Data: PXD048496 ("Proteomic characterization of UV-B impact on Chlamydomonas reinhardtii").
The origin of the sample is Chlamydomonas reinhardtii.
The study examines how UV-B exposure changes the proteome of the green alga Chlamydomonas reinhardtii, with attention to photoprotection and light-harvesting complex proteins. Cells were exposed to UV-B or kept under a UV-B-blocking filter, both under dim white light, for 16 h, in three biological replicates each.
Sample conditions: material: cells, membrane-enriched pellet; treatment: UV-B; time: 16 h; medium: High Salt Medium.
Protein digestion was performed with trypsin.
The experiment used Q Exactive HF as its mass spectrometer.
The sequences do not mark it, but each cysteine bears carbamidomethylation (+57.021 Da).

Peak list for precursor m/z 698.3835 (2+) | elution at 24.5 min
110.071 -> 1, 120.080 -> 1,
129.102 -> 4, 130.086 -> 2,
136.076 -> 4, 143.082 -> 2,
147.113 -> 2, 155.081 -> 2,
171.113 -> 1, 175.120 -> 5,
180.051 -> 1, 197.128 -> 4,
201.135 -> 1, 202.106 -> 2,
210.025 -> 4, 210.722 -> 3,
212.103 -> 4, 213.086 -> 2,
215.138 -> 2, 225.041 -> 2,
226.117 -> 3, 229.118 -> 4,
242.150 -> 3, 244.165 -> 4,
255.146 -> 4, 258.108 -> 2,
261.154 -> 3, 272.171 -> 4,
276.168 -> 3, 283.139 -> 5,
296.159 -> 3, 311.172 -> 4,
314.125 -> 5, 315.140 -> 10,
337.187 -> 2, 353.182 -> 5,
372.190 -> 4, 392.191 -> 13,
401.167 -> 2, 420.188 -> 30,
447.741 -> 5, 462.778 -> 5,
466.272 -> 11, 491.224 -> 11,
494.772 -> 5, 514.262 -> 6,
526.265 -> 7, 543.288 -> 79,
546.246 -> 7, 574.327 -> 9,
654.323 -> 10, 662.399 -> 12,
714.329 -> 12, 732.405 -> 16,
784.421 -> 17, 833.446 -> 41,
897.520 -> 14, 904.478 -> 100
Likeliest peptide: AAVEQLLQPGQNK (99%)
Chemical formula: C60H102N18O20; Matched intensity: 30%; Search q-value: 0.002; Source protein: Protein kinase domain-containing protein (CHLRE_02g113600v5, A0A2K3E377); Organism: Chlamydomonas reinhardtii; Precursor neutral mass: 1394.752 Da; Order not fixed by the main ion series: E4-Q5, L7-Q8, P9-Q11
Fragment assignments: 129.10 [y1-H2O], 130.09 [y1-NH3], 143.08 [b2], 147.11 [y1], 242.15 [b3], 261.15 [y2], 283.14 [internal QPG], 353.18 [b4-H2O], 372.19 [y3-NH3], 526.27 [y5-NH3], 543.29 [y5], 654.32 [y6-NH3], 784.42 [y7], 897.52 [y8]